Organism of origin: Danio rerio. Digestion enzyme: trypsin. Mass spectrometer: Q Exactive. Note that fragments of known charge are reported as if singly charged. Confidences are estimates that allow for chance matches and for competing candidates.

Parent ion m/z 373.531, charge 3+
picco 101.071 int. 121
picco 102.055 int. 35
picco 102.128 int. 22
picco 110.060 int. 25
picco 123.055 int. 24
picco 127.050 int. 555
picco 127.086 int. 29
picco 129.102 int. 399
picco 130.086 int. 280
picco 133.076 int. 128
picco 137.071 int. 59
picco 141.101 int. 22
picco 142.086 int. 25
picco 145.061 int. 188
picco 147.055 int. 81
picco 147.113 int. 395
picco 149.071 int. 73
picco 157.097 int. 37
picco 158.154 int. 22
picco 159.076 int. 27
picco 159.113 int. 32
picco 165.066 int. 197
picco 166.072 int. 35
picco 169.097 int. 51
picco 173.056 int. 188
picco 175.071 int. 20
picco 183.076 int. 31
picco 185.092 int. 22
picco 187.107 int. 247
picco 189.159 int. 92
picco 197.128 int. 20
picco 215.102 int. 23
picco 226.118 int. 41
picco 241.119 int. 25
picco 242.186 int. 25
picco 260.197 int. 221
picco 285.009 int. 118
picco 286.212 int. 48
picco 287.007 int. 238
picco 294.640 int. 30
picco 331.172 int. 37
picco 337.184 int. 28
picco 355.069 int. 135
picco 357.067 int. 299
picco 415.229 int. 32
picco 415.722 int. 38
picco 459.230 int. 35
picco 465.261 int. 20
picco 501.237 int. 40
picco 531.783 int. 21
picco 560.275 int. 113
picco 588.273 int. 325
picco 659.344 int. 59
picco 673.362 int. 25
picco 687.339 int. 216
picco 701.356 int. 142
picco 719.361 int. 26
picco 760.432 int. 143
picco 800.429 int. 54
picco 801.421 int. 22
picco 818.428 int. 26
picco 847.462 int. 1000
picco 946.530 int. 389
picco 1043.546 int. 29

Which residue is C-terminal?
Lysine (K)

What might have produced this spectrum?
GDVSSRQELK
Posterior probability: 0.99

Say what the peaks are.
147.113	y_1
260.197	y_2
760.432	y_6
847.462	y_7
946.530	y_8
173.056	b_2
129.102	y_1-H2O
130.086	y_1-NH3
242.186	y_2-H2O
415.229	y_7-H2O 2+
415.722	y_7-NH3 2+
1043.546	y_9-H2O
145.061	a_2
331.172	int. SSR
459.230	int. SSRQ
101.071	imm. Q
102.055	imm. E

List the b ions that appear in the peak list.
b2.